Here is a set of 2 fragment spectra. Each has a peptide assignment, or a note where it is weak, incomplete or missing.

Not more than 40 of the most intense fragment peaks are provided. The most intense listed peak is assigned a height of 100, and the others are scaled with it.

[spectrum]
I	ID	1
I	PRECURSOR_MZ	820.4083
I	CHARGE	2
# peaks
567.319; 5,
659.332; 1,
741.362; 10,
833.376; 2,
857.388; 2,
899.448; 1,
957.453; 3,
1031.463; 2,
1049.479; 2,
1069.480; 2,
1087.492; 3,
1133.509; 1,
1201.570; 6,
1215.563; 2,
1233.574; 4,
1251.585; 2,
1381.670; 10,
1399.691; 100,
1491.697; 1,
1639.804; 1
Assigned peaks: -
Suggested sequence: no peptide assigned

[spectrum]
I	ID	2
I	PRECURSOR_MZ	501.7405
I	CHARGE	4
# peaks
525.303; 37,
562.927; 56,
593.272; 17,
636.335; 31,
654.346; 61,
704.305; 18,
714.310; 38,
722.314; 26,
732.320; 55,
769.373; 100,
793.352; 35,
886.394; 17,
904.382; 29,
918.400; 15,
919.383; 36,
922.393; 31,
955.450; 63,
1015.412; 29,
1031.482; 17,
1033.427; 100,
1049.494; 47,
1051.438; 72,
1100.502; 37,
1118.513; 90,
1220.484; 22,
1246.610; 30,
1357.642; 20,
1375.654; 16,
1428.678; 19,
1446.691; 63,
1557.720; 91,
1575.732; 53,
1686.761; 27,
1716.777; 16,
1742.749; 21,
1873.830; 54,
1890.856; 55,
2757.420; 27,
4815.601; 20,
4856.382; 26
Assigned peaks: -
Suggested sequence: no confident match

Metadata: In terms of species, the sample is from Clostridioides difficile 630. The study compares the proteomes of Peptoclostridium difficile vegetative cells and spores. 15N-labelled vegetative cells are mixed with unlabelled spores for relative quantification of proteins shared or specific to each cell form. Sample conditions: strain: 630; method: 15N metabolic labelling; ZIC-HILIC fractionation; nanoLC FT-ICR MS/MS. Proteolysis was carried out with trypsin.